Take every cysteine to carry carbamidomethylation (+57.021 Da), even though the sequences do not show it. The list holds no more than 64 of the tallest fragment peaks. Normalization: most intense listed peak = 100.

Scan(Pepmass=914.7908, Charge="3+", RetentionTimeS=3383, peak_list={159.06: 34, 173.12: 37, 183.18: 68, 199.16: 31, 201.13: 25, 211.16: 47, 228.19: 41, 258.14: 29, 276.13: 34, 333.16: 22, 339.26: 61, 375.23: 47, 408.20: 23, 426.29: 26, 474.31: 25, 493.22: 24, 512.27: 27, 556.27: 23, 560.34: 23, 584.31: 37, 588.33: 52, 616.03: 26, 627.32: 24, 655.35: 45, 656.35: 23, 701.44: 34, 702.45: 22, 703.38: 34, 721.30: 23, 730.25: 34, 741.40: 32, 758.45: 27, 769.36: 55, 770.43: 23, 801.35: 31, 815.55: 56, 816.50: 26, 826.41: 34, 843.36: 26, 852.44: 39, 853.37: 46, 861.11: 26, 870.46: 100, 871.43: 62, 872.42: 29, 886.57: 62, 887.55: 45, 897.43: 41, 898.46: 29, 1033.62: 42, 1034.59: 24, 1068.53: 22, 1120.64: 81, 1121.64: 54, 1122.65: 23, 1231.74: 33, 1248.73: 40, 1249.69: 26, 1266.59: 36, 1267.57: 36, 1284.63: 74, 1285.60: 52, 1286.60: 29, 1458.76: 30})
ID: SIMDHANTPTSEPLQSFANINVVEK (confidence 99%)
Elemental formula: C118H188N32O41S; Theoretical neutral mass: 2741.3330 Da; Intensity explained: 64%; Protein match: Pentacotripeptide-repeat region of PRORP domain-containing protein (Tb03.5L5.360, Q580V1); Organism: Trypanosoma brucei; Neutral mass: 2741.351 Da; Order taken from the database: S1-I2, M3-H5, P9-T10, S11-E12, P13-L14, E24-K25
Assigned peaks: 173.12 = a2, 183.18 = b2-18, 201.13 = b2, 258.14 = y2-18, 276.13 = y2, 375.23 = y3, 408.20 = y7^2, 474.31 = y4, 556.27 = a5, 584.31 = b5, 588.33 = y5, 627.32 = a6, 655.35 = b6, 656.35 = b6+i, 701.44 = y6, 730.25 = y13^2, 769.36 = b7, 770.43 = b7+i, 815.55 = y7, 816.50 = y7+i, 852.44 = b8-18, 853.37 = b8-17, 870.46 = b8, 871.43 = b8+i, 886.57 = y8, 887.55 = y8+i, 1033.62 = y9, 1034.59 = y9+i, 1068.53 = b10, 1120.64 = y10, 1121.64 = y10+i, 1248.73 = y11, 1249.69 = y11+i, 1284.63 = b12, 1285.60 = b12+i, 1458.76 = y13

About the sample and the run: The sample under study is from Trypanosoma brucei. Sample conditions: strain: procyclic form 29-13; material: mitochondrial extract; extract: streptavidin pulldown of biotinylated proteins; genotype: RESC8-TurboID, RESC14 RNAi. Protease for the digest: trypsin. Tandem mass spectra were obtained on Orbitrap Fusion Lumos by means of HCD fragmentation. The fragment scans are low resolution (about ±0.5 m/z).